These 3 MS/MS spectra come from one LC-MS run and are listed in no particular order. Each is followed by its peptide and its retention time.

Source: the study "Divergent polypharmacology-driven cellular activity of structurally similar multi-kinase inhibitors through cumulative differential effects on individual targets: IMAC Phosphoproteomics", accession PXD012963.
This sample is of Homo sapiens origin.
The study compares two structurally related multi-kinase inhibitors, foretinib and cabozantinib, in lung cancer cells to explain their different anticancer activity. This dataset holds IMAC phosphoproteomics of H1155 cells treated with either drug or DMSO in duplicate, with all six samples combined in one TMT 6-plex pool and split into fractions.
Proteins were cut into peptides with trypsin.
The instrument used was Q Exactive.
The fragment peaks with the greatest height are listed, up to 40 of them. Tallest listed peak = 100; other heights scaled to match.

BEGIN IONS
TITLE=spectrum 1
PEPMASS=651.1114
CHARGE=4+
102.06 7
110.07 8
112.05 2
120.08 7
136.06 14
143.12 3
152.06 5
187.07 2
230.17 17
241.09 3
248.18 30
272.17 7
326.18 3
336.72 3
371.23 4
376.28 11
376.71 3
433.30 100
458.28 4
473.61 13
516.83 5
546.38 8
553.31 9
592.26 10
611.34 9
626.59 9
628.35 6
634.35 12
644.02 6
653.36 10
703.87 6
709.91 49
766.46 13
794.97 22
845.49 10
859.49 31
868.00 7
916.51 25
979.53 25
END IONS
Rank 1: (tmt)-RK(tmt)TPFNTDLGENS(ph)GIGK(tmt)
Confidence in the match: secure
Other possibilities: none in contention
Peaks accounted for:
102.06: immonium E
120.08: immonium F
187.07: GE internal
230.17: whole tag
336.72: y5-H3PO4++
376.28: y1
433.30: y2
473.61: b8+++
546.38: y3
611.34: b12+++
709.91: b8++
766.46: b9++
794.97: b10++
859.49: b11++
916.51: b12++
979.53: b14-H3PO4++
RT (min): 29.7

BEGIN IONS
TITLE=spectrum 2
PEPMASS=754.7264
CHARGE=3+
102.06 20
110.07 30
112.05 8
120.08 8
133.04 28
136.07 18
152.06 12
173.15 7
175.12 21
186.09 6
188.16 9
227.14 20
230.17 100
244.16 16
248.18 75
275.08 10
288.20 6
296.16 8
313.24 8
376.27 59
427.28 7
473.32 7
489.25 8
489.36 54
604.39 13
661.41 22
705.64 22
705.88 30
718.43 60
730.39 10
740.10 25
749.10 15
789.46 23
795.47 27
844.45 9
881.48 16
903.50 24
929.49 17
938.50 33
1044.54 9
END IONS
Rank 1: (ac)-ALC(cam)NGDSK(tmt)LENAGGDLK(tmt)
Confidence in the match: secure
Other possibilities: none in contention
Peaks accounted for:
102.06: immonium E
133.04: immonium C(cam)
186.09: NA internal
227.14: b2
230.17: whole tag
275.08: C(cam)N internal
376.27: y1
489.36: y2
604.39: y3
661.41: y4
718.43: y5
789.46: y6
795.47: y11++
844.45: y12-NH3++
881.48: y13++
903.50: y7
929.49: y14-H2O++
938.50: y14++
RT (min): 36.8

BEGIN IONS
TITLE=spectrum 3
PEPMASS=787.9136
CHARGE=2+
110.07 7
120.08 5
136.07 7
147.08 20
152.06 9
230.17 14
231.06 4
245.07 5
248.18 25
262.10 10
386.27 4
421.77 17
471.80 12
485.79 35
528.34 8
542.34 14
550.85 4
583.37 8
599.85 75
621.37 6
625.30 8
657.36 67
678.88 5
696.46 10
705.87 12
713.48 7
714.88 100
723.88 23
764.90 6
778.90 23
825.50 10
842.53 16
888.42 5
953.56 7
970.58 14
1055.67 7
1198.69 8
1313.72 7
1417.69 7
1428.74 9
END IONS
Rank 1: (tmt)-RTLLEQLDDDQ
Confidence in the match: secure
Other possibilities: none in contention
Peaks accounted for:
147.08: y1
230.17: whole tag
231.06: DD internal
245.07: y2-NH3
262.10: y2
386.27: b1
421.77: b5++
485.79: b6++
542.34: b7++
583.37: b3-NH3
599.85: b8++
657.36: b9++
696.46: b4-NH3
705.87: b10-H2O++
713.48: b4
714.88: b10++
778.90: parent-H2O++
825.50: b5-NH3
842.53: b5
953.56: b6-NH3
970.58: b6
1198.69: b8
1313.72: b9
1428.74: b10
RT (min): 44.2